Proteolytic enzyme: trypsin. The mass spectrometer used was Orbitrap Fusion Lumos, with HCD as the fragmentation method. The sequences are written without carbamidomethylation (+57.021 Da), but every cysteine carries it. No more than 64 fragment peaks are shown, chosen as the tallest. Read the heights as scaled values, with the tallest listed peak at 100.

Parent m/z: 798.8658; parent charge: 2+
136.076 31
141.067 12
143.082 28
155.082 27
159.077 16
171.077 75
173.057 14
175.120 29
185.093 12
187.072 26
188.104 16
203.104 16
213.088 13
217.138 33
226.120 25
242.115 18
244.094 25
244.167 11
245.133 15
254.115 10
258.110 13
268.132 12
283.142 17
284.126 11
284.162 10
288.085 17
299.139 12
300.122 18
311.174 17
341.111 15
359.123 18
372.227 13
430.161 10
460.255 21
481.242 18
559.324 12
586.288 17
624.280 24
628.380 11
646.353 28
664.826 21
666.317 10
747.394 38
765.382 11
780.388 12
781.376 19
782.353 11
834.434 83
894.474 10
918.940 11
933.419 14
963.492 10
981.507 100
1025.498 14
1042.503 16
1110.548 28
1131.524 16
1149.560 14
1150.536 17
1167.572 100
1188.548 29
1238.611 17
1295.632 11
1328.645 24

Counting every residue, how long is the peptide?
The peptide is 16 residues long.

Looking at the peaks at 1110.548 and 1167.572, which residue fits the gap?
Subtraction gives 57.024, which matches the residue mass of glycine (G) (57.021).

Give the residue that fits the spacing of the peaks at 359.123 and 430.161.
Observed difference: 71.038. Matching residue: alanine (A). Residue mass: 71.037.

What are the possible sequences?
ADDGAGEFSTSVTRPS (99%)

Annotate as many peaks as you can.
159.077 -> a2, 173.057 -> internal-DG, 185.093 -> y2-H2O, 187.072 -> b2, 203.104 -> y2, 244.094 -> internal-DGA, 258.110 -> internal-AGE, 288.085 -> internal-DDG, 341.111 -> b4-H2O, 359.123 -> b4, 430.161 -> b5, 460.255 -> y4, 559.324 -> y5, 646.353 -> y6, 834.434 -> y8, 963.492 -> y9-H2O, 981.507 -> y9, 1110.548 -> y10, 1149.560 -> y11-H2O, 1150.536 -> y11-NH3, 1167.572 -> y11, 1238.611 -> y12, 1295.632 -> y13

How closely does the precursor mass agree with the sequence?
The calculated m/z is 798.8604, so the error is +6.7 ppm.

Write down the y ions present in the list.
y2, y4, y5, y6, y8, y9, y10, y11, y12 and y13.

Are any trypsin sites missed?
It has none.